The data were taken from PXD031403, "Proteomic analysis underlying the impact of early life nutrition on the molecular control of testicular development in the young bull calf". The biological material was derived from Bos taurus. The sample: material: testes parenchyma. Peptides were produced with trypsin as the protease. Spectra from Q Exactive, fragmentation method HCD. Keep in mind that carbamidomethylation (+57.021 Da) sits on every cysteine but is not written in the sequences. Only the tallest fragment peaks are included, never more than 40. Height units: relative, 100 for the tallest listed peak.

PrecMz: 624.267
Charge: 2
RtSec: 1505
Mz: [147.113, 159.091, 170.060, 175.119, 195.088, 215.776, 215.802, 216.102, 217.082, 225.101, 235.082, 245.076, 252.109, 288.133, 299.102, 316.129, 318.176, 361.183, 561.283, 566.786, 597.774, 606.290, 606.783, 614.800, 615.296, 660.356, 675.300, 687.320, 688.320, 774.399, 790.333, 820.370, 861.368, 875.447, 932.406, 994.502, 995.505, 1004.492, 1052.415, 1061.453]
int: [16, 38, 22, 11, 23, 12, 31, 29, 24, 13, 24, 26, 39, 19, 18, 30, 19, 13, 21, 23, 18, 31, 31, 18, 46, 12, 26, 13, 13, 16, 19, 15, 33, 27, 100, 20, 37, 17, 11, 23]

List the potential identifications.
WEAADNAEGER (near certain)

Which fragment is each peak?
175.119 (y1) | 361.183 (y3) | 675.300 (y6) | 790.333 (y7) | 861.368 (y8) | 932.406 (y9) | 1061.453 (y10) | 316.129 (b2) | 288.133 (a2) | 159.091 (Imm-W)

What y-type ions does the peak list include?
y1, y3, y6, y7, y8, y9 and y10.